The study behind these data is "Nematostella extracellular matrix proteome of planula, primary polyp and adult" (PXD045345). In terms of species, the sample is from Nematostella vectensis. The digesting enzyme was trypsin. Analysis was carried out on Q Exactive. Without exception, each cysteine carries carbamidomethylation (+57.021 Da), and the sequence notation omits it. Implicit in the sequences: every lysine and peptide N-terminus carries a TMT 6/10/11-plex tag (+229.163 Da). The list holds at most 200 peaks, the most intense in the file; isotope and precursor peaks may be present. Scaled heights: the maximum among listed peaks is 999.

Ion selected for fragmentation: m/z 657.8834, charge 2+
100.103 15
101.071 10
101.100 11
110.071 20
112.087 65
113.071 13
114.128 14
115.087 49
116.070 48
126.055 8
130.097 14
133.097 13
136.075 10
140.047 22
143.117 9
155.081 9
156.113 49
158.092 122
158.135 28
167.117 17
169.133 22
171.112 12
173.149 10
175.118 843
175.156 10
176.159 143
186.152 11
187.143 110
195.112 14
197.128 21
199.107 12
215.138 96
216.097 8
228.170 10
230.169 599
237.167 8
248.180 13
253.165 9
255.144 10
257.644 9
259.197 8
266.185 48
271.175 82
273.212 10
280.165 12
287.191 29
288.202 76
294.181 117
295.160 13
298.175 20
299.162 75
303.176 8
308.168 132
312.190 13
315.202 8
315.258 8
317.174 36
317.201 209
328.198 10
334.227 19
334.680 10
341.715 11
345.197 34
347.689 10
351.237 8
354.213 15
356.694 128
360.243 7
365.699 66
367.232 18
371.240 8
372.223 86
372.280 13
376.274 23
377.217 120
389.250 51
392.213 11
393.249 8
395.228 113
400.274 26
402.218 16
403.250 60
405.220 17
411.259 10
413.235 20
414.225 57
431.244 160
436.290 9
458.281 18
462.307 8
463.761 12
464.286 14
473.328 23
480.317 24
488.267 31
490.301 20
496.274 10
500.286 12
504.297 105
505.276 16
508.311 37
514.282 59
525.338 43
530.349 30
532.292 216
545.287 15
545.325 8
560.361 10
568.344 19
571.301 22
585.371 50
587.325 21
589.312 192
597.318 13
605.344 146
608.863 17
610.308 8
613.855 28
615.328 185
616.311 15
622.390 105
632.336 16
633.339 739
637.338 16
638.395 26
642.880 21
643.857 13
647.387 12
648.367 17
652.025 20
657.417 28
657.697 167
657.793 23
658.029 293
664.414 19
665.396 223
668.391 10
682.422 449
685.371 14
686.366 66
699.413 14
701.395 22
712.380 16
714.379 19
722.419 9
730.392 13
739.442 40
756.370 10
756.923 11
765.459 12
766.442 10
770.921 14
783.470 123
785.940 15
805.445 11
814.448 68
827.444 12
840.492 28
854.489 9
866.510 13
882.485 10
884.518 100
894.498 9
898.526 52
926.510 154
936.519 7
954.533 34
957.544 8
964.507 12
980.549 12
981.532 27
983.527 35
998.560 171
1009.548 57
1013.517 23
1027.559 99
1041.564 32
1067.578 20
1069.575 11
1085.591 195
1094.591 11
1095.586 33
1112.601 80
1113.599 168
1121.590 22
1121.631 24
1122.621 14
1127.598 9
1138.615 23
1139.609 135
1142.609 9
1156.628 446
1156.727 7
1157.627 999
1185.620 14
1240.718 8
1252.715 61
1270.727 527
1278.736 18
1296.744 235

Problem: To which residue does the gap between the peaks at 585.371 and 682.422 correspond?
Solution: Delta = 97.051; match: proline (P) (residue mass 97.053).

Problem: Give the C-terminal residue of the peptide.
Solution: R (arginine).

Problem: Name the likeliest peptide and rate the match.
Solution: SNTTPPVTLR, probability 99%

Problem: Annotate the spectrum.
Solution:
y1 175.118
y2 288.202
y3 389.250
y5 585.371
y6 682.422
y6^2+ 341.715
y7 783.470
y8 884.518
y9 998.560
b1 317.201
b2 431.244
b3 532.292
b4 633.339
b5 730.392
b6 827.444
b7 926.510
b8 1027.559
y1-NH3 158.092
y2-NH3 271.175
y3-H2O 371.240
y3-NH3 372.223
y5-NH3 568.344
y6-H2O 664.414
y6-NH3 665.396
y7-H2O 765.459
y7-NH3 766.442
y8-H2O 866.510
y9-H2O 980.549
y9-NH3 981.532
b2-H2O 413.235
b3-H2O 514.282
b4-H2O 615.328
b4-NH3 616.311
b5-H2O 712.380
b8-H2O 1009.548
a2 403.250
a3 504.297
a4 605.344
PP-CO internal 167.117
PV-CO internal 169.133
TP-CO internal 171.112
TL-CO internal 187.143
PP internal 195.112
PV internal 197.128
TP internal 199.107
TL internal 215.138
NT internal 216.097
PVT-H2O internal 280.165
PPV internal 294.181
PVT internal 298.175
TPPV internal 395.228
PVTL internal 411.259
PPVTL internal 508.311
immonium R-NH3 112.087
intact tag 230.169

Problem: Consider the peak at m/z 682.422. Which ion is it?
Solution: Ion: y6. m/z: 682.422. Corresponds to the last 6 residues (PPVTLR), charge 1+.

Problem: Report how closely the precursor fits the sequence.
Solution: Calculated m/z 657.8826 implies an error of +1.2 ppm.

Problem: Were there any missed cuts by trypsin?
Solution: No, none.

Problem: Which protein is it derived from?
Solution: K Homology domain-containing protein (NEMVEDRAFT_v1g236828, A7S1C6), residues 102 to 111.